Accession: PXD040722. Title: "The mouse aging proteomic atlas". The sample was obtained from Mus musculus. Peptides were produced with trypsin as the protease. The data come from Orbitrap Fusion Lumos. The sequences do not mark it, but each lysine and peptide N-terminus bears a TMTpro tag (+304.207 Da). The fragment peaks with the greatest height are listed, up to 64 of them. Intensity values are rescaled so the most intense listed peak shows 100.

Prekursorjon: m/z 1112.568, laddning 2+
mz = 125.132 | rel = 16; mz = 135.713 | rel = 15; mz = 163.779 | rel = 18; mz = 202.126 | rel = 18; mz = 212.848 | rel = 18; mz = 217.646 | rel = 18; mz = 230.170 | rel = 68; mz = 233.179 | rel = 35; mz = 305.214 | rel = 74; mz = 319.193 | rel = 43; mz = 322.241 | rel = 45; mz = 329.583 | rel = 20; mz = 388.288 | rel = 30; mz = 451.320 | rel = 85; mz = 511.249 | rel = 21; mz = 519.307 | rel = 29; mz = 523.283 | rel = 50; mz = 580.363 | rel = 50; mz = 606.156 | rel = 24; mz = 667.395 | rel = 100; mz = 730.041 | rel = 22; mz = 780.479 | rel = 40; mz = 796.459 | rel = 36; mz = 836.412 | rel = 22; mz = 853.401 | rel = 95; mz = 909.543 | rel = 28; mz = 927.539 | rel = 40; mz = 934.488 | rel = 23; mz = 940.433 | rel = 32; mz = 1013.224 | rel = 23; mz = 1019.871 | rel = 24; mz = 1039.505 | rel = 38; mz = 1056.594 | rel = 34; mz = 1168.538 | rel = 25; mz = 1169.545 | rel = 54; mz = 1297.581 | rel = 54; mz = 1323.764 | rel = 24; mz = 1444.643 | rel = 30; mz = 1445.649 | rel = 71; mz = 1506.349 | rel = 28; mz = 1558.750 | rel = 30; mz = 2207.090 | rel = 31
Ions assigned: 305.214 (intact tag), 451.320 (y1), 523.283 (b1), 580.363 (y2), 667.395 (y3), 780.479 (y4), 853.401 (b4), 909.543 (y5-H2O), 927.539 (y5), 940.433 (b5), 1039.505 (b6), 1056.594 (y6), 1168.538 (b7), 1297.581 (b8), 1444.643 (b9)
Peptide matches:
1. W(diox)NTDSVEEFLSEK	fairly high, 90%
PTMs: dioxidation on W1
Chemical formula: C86[13C]14H152N18[15N]4O34
Theoretical neutral mass: 2223.1192 Da
Intensity explained: 49%
Cleavages seen: 10 of 12
Protein's organism: Mus musculus